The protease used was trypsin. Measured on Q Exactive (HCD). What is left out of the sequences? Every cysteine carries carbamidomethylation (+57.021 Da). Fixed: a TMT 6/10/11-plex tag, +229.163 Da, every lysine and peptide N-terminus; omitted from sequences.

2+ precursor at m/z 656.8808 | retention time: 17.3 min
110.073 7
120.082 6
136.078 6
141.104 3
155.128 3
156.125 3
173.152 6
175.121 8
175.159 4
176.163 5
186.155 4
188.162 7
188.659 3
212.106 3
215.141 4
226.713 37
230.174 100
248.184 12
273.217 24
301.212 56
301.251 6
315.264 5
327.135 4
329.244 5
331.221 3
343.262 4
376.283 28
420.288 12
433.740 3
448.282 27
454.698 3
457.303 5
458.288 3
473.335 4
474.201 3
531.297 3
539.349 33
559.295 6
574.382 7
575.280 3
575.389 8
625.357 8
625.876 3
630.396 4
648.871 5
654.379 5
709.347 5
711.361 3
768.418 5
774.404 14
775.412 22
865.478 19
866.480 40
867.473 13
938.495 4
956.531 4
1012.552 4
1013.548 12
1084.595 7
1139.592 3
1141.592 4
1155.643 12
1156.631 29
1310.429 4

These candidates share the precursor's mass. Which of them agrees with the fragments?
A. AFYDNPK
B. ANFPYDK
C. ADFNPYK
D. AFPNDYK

D, i.e. AFPNDYK. b and y ions matched in the spectrum: 6 for A, 4 for B, 5 for C and 9 for D.

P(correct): 0.99
Fragment annotation:
* 120.082 = immonium F
* 136.078 = immonium Y
* 230.174 = cleaved tag
* 273.217 = a(1)
* 301.212 = b(1)
* 327.135 = PND internal
* 376.283 = y(1)
* 420.288 = a(2)
* 448.282 = b(2)
* 474.201 = FPND internal
* 539.349 = y(2)
* 654.379 = y(3)
* 768.418 = y(4)
* 774.404 = b(5)
* 865.478 = y(5)
* 1012.552 = y(6)